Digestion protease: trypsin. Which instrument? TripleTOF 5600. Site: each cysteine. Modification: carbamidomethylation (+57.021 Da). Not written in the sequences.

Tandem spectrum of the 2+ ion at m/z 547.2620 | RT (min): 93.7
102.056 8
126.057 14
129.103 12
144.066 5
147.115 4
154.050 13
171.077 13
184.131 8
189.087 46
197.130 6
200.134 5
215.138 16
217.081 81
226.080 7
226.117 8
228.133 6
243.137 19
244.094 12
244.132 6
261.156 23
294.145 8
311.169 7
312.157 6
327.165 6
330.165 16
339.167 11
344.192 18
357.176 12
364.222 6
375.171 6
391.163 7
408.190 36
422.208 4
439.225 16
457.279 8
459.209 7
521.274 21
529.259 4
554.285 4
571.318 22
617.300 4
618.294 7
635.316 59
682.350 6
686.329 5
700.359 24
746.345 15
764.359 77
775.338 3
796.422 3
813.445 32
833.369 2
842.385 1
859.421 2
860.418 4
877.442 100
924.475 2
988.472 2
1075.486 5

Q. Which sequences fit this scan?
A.
#1 SELENLM(ox)NK	99%

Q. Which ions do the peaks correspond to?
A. 102.056: immonium E, 129.103: y_1-H2O, 147.115: y_1, 189.087: a_2, 217.081: b_2, 226.080: internal EN-H2O, 228.133: internal NL, 244.094: internal EN, 261.156: y_2, 312.157: b_3-H2O, 330.165: b_3, 339.167: internal LEN-H2O, 344.192: y_3-CH4SO, 357.176: internal LEN, 375.171: internal NLM(ox), 391.163: y_3-NH3, 408.190: y_3, 439.225: y_7++, 457.279: y_4-CH4SO, 459.209: b_4, 521.274: y_4, 571.318: y_5-CH4SO, 618.294: y_5-NH3, 635.316: y_5, 686.329: b_6, 700.359: y_6-CH4SO, 746.345: y_6-H2O, 764.359: y_6, 813.445: y_7-CH4SO, 833.369: b_7, 860.418: y_7-NH3, 877.442: y_7, 988.472: y_8-H2O

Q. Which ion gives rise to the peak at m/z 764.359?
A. mz=764.359; ion=y_6; description=the last 6 residues (ENLMNK), charge 1+